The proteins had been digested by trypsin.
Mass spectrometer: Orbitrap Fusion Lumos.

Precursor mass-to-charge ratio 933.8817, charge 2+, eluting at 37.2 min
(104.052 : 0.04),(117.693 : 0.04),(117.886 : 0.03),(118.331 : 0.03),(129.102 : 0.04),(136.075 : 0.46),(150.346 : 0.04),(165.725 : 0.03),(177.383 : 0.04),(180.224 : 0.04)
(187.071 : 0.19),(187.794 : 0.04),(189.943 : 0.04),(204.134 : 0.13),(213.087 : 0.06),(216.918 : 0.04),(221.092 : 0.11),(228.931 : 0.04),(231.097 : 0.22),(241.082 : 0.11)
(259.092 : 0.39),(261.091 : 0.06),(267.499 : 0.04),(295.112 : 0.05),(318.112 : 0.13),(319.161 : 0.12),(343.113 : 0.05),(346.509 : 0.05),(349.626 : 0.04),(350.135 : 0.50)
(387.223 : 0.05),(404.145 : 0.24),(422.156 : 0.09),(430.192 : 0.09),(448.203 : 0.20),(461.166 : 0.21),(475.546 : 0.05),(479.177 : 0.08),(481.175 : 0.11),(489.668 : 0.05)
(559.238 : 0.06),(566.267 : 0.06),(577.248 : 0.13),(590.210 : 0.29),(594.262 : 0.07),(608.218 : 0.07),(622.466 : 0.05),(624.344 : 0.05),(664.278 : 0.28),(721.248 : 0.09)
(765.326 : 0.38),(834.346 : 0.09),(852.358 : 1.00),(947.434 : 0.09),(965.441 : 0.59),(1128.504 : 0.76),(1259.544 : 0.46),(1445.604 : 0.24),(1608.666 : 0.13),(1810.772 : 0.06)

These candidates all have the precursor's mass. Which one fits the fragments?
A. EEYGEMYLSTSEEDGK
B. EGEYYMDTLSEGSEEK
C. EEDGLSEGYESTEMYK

Option A.

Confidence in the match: 99%
Identified fragments:
* 104.052 = imm(M)
* 129.102 = y1-18
* 136.075 = imm(Y)
* 187.071 = int. GE
* 204.134 = y2
* 221.092 = int. YG
* 231.097 = a2
* 241.082 = b2-18
* 259.092 = b2
* 261.091 = int. EM
* 295.112 = int. MY
* 318.112 = int. GEM
* 319.161 = y3
* 350.135 = int. EYG
* 404.145 = b3-18
* 422.156 = b3
* 430.192 = y4-18
* 448.203 = y4
* 461.166 = b4-18
* 479.177 = b4
* 481.175 = int. YGEM
* 559.238 = y5-18
* 577.248 = y5
* 590.210 = b5-18
* 608.218 = b5
* 664.278 = y6
* 721.248 = b6-18
* 765.326 = y7
* 834.346 = y8-18
* 852.358 = y8
* 947.434 = y9-18
* 965.441 = y9
* 1128.504 = y10
* 1259.544 = y11
* 1445.604 = y13
* 1608.666 = y14